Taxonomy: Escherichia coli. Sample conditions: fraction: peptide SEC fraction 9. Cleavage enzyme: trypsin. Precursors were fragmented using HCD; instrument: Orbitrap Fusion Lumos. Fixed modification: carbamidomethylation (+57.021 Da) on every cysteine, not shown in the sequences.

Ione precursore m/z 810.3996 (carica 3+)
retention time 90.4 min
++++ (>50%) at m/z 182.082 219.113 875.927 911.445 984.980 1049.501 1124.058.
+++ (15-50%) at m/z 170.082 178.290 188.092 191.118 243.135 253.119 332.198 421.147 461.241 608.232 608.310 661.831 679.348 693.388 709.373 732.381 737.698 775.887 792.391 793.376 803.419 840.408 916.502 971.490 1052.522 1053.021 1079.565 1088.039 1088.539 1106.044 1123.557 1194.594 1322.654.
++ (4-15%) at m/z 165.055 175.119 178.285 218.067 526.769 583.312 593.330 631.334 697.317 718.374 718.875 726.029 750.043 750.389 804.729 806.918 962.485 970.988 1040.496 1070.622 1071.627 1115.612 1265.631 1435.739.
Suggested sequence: AFLEFAAEDLGADYIATGHYVR
Confidence: confident, 99%
Close rivals: n/a
Modified residues: none
Calculated mass: 2428.1699 Da
Error: +2.9 ppm
Bond coverage: 17 of 21
From protein: tRNA-specific 2-thiouridylase MnmA (mnmA, Q8X735)
Protein positions: 110-131
Peak identities:
* 175.119 = y1
* 191.118 = a2
* 219.113 = b2
* 243.135 = internal LE
* 332.198 = b3
* 461.241 = b4
* 608.310 = b5
* 631.334 = y5
* 661.831 = y12++
* 679.348 = b6
* 709.373 = y13-H2O++
* 718.374 = y13++
* 718.875 = y13++ 13C
* 732.381 = y6
* 737.698 = y20+++
* 750.389 = b7
* 775.887 = y14++
* 803.419 = y7
* 804.729 = parent-NH3+++
* 840.408 = y15++
* 875.927 = y16++
* 911.445 = y17++
* 916.502 = y8
* 984.980 = y18++
* 1040.496 = y19-H2O++
* 1049.501 = y19++
* 1079.565 = y9
* 1106.044 = y20++
* 1194.594 = y10
* 1265.631 = y11
* 1322.654 = y12
* 1435.739 = y13